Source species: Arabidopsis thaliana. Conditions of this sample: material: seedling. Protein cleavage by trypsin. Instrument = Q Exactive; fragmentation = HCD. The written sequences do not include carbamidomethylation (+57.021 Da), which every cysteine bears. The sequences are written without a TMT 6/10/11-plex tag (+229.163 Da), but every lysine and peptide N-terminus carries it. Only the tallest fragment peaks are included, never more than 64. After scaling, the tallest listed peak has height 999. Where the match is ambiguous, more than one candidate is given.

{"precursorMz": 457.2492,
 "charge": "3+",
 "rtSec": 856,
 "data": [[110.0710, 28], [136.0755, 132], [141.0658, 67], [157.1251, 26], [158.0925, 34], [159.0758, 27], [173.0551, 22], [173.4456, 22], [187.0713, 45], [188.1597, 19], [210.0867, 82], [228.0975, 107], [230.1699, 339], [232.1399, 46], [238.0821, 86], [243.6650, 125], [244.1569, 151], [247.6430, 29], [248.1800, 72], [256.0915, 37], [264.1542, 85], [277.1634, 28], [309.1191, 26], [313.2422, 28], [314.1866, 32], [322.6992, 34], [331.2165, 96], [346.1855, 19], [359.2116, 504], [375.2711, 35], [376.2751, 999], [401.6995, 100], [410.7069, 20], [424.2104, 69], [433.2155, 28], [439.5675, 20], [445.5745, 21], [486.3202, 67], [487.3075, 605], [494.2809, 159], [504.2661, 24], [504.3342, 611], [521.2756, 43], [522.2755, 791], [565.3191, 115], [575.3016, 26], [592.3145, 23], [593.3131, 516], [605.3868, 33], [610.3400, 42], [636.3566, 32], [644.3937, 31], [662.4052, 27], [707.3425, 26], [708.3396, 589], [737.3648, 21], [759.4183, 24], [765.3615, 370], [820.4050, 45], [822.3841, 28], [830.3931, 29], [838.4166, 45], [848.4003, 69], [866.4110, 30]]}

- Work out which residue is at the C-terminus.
  K, lysine.

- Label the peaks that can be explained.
  376.2751 = y1 +K, 504.3342 = y2 +Q, 605.3868 = y3 +T, 662.4052 = y4 +G, 359.2116 = b1 +E, 522.2755 = b2 +Y, 593.3131 = b3 +A, 708.3396 = b4 +D, 765.3615 = b5 +G, 866.4110 = b6 +T, 486.3202 = y2-H2O, 487.3075 = y2-NH3, 244.1569 = y2-NH3++, 644.3937 = y4-H2O, 322.6992 = y4-H2O++, 759.4183 = y5-H2O, 504.2661 = b2-H2O, 575.3016 = b3-H2O, 848.4003 = b6-H2O, 331.2165 = a1, 494.2809 = a2, 565.3191 = a3, 737.3648 = a5, 838.4166 = a6, 141.0658 = GT-H2O internal, 159.0758 = GT internal, 173.0551 = DG internal, 187.0713 = AD internal, 136.0755 = immonium Y, 230.1699 = whole tag

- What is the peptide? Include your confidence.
  EYADGTQK, probability 99%